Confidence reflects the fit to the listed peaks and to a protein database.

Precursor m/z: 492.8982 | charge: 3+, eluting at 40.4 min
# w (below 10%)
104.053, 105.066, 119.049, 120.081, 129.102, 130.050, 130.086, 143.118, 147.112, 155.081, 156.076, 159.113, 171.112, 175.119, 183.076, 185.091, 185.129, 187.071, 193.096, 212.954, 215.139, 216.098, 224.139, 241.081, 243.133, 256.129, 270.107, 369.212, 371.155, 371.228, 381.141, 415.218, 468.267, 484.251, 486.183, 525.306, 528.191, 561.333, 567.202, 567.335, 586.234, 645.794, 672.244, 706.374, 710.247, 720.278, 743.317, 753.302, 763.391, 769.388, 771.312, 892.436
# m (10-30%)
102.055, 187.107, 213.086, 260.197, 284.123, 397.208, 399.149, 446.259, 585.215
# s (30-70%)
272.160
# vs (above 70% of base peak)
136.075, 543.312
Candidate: VSPDGEEGYPGELK, 0.99
Modified residues: none | Elemental formula: C64H97N15O25 | Precursor error: -3.5 ppm | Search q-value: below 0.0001 | Source protein: Galactose mutarotase (GALM, Q5EA79) | Position in protein: 132-145 | Residues the ladder does not order: V1-S2, P3-E6, G11-E12
Fragment annotation:
102.06 → imm(E)
129.10 → y1-H2O
130.09 → y1-NH3
136.08 → imm(Y)
147.11 → y1
155.08 → internal PG
159.11 → a2
185.09 → internal SP
187.07 → internal GE
187.11 → b2
213.09 → internal PD
215.14 → internal EL-CO
243.13 → internal EL
260.20 → y2
270.11 → internal PDG
272.16 → y5++
284.12 → internal PGE
371.23 → y3-H2O
397.21 → internal PGEL
399.15 → internal PDGE
446.26 → y4
525.31 → y5-H2O
528.19 → internal PDGEE
543.31 → y5
585.22 → internal PDGEEG
645.79 → y12++
706.37 → y6
743.32 → a8
753.30 → b8-H2O
763.39 → y7
771.31 → b8
892.44 → y8

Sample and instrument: In terms of species, the sample is from Bos taurus. Recorded for this sample: strain: German Holstein; material: kidney cortex and medulla; medium: total mixed ration, 15% crude protein. Enzyme used for proteolysis: trypsin. For these measurements the instrument was Q Exactive HF.